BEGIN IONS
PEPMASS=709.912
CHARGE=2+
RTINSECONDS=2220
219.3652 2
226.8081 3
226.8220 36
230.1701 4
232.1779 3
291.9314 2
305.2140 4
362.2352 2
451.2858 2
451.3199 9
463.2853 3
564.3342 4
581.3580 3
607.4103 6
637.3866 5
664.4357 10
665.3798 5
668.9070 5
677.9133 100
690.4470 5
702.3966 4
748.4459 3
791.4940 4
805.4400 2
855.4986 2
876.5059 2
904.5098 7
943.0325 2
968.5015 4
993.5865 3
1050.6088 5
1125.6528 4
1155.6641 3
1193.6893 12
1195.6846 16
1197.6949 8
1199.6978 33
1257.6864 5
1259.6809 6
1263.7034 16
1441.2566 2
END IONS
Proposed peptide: [TMTpro]-GTTTM[Oxidation]GVK[TMTpro], 0.90
Mods: a TMTpro tag on the N-terminus, oxidation on M5 and a TMTpro tag on K8
Chemical formula: C48[13C]14H109N11[15N]4O19S
Theoretical neutral mass: 1417.8096 Da
Intensity explained: 46%
Cleavages seen: 6 of 7
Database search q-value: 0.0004
Order not fixed by the main ion series: G6-V7
Fragment assignments: y1 (451.3199) | y3 (607.4103) | y5 (855.4986) | b1 (362.2352) | b2 (463.2853) | b3 (564.3342) | b4 (665.3798) | b7 (968.5015) | y4-CH4SO (690.4470) | y5-CH4SO (791.4940) | y7-CH4SO (993.5865) | b6-CH4SO (805.4400) | b7-CH4SO (904.5098) | a4 (637.3866) | precursor-CH4SO++ (677.9133) | cleaved tag (305.2140)

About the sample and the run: Peptides were generated by digestion with trypsin. Mass spectrometer: Orbitrap Fusion Lumos.